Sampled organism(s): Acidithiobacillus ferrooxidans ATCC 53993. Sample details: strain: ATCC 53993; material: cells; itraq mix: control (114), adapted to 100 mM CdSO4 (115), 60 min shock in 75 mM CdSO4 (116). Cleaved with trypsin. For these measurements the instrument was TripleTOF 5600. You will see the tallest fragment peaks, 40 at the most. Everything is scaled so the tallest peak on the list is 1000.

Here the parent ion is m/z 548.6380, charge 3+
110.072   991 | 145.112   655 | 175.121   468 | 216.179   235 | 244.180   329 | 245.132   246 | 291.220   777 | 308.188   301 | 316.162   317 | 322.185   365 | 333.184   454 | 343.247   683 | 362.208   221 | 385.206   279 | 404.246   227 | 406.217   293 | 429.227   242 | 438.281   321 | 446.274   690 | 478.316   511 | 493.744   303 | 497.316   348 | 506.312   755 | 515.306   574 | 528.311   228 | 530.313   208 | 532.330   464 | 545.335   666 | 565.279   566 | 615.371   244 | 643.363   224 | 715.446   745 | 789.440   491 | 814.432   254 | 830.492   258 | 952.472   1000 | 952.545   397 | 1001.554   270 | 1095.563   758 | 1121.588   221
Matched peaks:
* 110.072 = imm H
* 175.121 = y1
* 216.179 = a1
* 244.180 = b1
* 316.162 = y3-NH3
* 322.185 = b4(2+)
* 333.184 = y3
* 343.247 = b2
* 385.206 = int. DGLV
* 446.274 = y4
* 478.316 = a3
* 493.744 = b8(2+)
* 506.312 = b3
* 528.311 = y5-NH3
* 545.335 = y5
* 615.371 = a4
* 643.363 = b4
* 715.446 = y7
* 814.432 = b6
* 1001.554 = y10
* 1121.588 = y11-NH3
First choice: (+144.10)-VVYHGNDGLVITGR (0.99)
Modifications: an iTRAQ 4-plex tag on the N-terminus | Molecular formula: C70[13C]3H118N21[15N]O21 | Explained intensity: 53% | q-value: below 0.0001 | Protein: Linear amide C-N hydrolase (DN052_10725, A0A2W1KGL0) | Species: Acidithiobacillus ferrooxidans | Observed mass: 1642.892 Da | Residues the ladder does not order: G5-N6, T12-G13